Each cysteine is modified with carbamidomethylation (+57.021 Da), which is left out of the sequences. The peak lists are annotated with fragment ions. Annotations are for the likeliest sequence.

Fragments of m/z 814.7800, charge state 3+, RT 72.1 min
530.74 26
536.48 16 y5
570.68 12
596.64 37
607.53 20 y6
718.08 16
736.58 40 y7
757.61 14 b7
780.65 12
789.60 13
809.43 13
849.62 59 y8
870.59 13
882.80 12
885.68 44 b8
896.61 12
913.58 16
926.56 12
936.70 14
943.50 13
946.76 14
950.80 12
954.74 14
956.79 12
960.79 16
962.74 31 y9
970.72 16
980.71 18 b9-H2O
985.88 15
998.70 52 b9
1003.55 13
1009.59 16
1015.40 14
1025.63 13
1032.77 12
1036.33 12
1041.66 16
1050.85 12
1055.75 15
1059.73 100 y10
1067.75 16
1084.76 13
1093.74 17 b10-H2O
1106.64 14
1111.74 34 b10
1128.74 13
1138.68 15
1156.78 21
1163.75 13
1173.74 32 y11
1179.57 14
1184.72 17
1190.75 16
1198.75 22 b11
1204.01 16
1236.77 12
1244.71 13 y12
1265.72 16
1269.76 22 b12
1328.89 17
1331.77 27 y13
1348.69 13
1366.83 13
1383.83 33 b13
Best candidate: LKGTLEDQIISANPLLEAFGNAK
Confidence in the match: 50%
Could also be: IKGTLEDQIISANPLLEAFGNAK, probability 50%

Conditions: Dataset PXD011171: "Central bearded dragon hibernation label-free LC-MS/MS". The analysed material came from Pogona vitticeps. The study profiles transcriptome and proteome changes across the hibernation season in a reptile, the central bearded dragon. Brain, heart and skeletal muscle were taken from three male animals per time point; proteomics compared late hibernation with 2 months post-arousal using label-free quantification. Proteolysis: trypsin. Spectra were acquired on Orbitrap Fusion Lumos. Fragments were measured at unit resolution, so match them within 0.5 m/z.